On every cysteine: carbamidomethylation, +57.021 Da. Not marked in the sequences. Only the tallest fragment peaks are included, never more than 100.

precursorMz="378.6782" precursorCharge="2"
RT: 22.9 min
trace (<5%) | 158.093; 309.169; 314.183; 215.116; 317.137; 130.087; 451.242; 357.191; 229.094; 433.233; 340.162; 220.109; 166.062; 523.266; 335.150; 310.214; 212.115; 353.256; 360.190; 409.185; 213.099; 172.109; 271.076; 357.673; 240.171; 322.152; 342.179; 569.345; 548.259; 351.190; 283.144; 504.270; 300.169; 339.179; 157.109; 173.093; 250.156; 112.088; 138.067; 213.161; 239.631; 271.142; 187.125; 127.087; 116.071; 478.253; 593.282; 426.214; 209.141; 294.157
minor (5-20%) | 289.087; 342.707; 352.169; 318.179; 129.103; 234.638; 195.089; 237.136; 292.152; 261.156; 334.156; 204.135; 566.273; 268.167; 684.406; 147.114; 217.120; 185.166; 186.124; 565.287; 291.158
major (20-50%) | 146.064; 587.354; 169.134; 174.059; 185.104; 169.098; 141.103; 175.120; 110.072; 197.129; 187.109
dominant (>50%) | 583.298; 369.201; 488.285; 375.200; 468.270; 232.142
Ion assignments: 583.30 (y5), 369.20 (y3), 468.27 (y4), 232.14 (y2), 146.06 (a1), 174.06 (b1), 175.12 (y1), 110.07 (H immonium), 289.09 (b2), 234.64 (y4(2+)), 195.09 (internal HG), 237.14 (internal VH), 292.15 (y5(2+)), 566.27 (y5-17), 565.29 (y5-18), 158.09 (y1-17), 215.12 (y2-17), 451.24 (y4-17), 409.19 (internal DVHG), 271.08 (b2-18), 351.19 (y3-18), 283.14 (y5-18(2+)), 157.11 (y1-18), 112.09 (R-17 immonium), 209.14 (internal VH-28), 294.16 (internal VHG)
Best candidate: [Acetyl]-MDVHGR 0.99
Elemental formula: C30H49N11O10S
Calculated mass: 755.3385 Da
Mass error: +4.5 ppm
Share of listed intensity explained: 48%
Protein's organism: Homo sapiens
Order taken from the database: none
Another precursor seems to contribute: APVIGGGGK/2 at m/z 378.23, with 147.11 (y1), 169.10 (b2), 204.14 (y2), 261.16 (y3), 268.17 (b3), 318.18 (y4), 375.20 (y5), 488.29 (y6), 587.35 (y7), 684.41 (y8)

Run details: This one is from Homo sapiens. Digestion protease: trypsin. Tandem mass spectra were obtained by HCD.